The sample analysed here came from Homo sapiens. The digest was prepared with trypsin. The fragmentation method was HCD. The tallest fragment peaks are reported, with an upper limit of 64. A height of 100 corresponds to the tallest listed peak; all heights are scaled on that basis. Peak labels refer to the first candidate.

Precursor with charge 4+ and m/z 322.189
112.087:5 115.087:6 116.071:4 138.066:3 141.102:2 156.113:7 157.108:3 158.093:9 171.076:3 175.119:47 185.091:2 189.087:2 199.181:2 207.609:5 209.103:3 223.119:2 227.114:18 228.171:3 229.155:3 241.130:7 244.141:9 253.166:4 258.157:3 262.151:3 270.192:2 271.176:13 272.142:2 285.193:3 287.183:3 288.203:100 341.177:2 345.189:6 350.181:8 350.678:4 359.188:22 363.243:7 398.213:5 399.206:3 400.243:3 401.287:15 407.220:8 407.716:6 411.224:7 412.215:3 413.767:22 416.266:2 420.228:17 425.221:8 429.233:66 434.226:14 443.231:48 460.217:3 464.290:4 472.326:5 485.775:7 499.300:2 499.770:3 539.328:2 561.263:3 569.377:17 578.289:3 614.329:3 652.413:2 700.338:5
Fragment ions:
y1	175.119
y2	288.203
y3	401.287
y4	472.326
y5	569.377
y5²⁺	285.193
y6²⁺	363.243
y7²⁺	413.767
y8²⁺	464.290
y10³⁺	400.243
b2	244.141
b4	460.217
b5	561.263
b6²⁺	359.188
b7²⁺	407.716
b7³⁺	272.142
b8²⁺	443.231
b9²⁺	499.770
y1-H2O	157.108
y1-NH3	158.093
y2-H2O	270.192
y2-NH3	271.176
b2-NH3	227.114
b6-NH3	700.338
b6-H2O²⁺	350.181
b8-H2O²⁺	434.226
int(TR)	258.157
Imm-R-NH3	112.087
Candidate: SRN[+0.9840]TTRPALLR - high
PTMs: deamidation on N3 | Calculated monoisotopic mass: 1284.7262 Da | Matched intensity: 65% | Bonds covered: 10 of 10 | From protein: 5-hydroxytryptamine receptor 3A (HTR3A, P46098) | Residues whose order the peaks leave open: none